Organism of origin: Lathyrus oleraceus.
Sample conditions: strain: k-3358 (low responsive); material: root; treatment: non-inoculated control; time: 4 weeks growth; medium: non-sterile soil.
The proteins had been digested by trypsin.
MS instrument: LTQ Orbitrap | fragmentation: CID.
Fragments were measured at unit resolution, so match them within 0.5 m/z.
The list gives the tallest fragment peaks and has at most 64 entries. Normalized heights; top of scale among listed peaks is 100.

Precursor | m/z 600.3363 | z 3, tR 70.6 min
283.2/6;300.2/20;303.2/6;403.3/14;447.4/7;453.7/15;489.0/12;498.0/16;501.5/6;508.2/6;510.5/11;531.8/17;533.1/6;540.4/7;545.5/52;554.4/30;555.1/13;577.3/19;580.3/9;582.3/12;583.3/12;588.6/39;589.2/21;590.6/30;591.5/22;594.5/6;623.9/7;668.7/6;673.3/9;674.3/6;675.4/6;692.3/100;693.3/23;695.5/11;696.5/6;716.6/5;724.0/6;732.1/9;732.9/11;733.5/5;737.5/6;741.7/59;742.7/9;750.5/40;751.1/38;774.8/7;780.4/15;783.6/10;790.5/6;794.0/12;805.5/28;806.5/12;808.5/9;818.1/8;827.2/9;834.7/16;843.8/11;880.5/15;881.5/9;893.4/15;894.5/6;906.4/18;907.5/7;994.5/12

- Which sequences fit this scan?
  IGEPGKVVLTIDNQTSK
Conf.: secure, 99%
Alternative assignments: none

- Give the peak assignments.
  577.3 = y5; 692.3 = y6 +D; 805.5 = y7 +I; 403.3 = y7^2; 906.4 = y8 +T; 453.7 = y8^2; 510.5 = y9^2 +L; 673.3 = y12^2 +KVV; 750.5 = y14^2 +PG; 843.8 = y16^2 +GE; 300.2 = b3 +IGE; 582.3 = b6 +PGK; 780.4 = b8 +VV; 893.4 = b9 +L; 447.4 = b9^2; 994.5 = b10 +T; 498.0 = b10^2; 554.4 = b11^2 +I; 732.9 = b14^2 +DNQ; 783.6 = b15^2 +T; 827.2 = b16^2 +S; 741.7 = y14-H2O^2; 489.0 = b10-H2O^2; 545.5 = b11-H2O^2; 724.0 = b14-H2O^2; 594.5 = precursor-H2O^3; 693.3 = y6 iso1; 806.5 = y7 iso1; 894.5 = b9 iso1; 907.5 = y8 iso1

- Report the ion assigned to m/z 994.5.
  m/z: 994.5 | Ion: b10 | Description: the first 10 residues (IGEPGKVVLT), charge 1+

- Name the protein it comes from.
  Patellin-3 (KIW84_074695, A0A9D4VUV5, Pisum sativum), residues 575 to 591.

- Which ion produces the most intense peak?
  The signal at m/z 692.3 corresponds to y6, namely the last 6 residues (DNQTSK), charge 1+.